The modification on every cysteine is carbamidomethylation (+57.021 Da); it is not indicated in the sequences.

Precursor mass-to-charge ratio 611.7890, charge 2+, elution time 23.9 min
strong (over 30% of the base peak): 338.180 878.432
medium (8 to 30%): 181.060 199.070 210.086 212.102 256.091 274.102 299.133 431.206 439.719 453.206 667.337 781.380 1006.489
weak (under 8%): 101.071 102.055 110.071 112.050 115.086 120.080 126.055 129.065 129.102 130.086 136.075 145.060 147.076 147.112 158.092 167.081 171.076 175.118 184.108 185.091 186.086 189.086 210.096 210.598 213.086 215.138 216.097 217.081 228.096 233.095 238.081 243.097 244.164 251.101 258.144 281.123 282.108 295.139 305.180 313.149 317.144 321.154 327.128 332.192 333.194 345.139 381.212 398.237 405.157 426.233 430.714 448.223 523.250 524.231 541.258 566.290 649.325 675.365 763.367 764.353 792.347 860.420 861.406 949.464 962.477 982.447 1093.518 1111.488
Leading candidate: ESGAPNTLDYR (99%)
Modified residues: none
Chemical formula: C51H79N15O20
Precursor mass error: +0.7 ppm
Explained intensity: 77%
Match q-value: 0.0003
Protein: Inorganic pyrophosphatase (LOC116288228, A0A6P8HE66)
Observed mass: 1221.563 Da
Order not fixed by the main ion series: none
Identified fragments: 101.071 [int(GA-CO)]; 102.055 [a1]; 129.065 [int(GA)]; 136.075 [Imm-Y]; 145.060 [int(SG)]; 158.092 [y1-NH3]; 175.118 [y1]; 184.108 [int(PN-CO)]; 189.086 [a2]; 199.070 [b2-H2O]; 212.102 [int(PN)]; 215.138 [int(TL)]; 216.097 [int(NT)]; 217.081 [b2]; 256.091 [b3-H2O]; 274.102 [b3]; 295.139 [int(PNT-H2O)]; 313.149 [int(PNT)]; 317.144 [a4]; 321.154 [y2-NH3]; 327.128 [b4-H2O]; 338.180 [y2]; 345.139 [b4]; 426.233 [int(PNTL)]; 430.714 [y7-H2O 2+]; 431.206 [y7-NH3 2+]; 439.719 [y7 2+]; 453.206 [y3]; 541.258 [int(PNTLD)]; 566.290 [y4]; 649.325 [y5-H2O]; 667.337 [y5]; 763.367 [y6-H2O]; 764.353 [y6-NH3]; 781.380 [y6]; 860.420 [y7-H2O]; 861.406 [y7-NH3]; 878.432 [y7]; 949.464 [y8]; 1006.489 [y9]; 1093.518 [y10]

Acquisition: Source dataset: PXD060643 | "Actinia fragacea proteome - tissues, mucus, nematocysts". Sample origin: Actinia fragacea. SDT lysis with sonication (tissues homogenised), FASP with trypsin digestion, C18 desalting; nano-LC-MS/MS on PepMap C18 column, Q Exactive HF, positive mode, data-dependent top-15 acquisition. Recorded for this sample: extract: SDT buffer protein extract, trypsin digest. Enzyme: trypsin. MS/MS acquired on Q Exactive HF.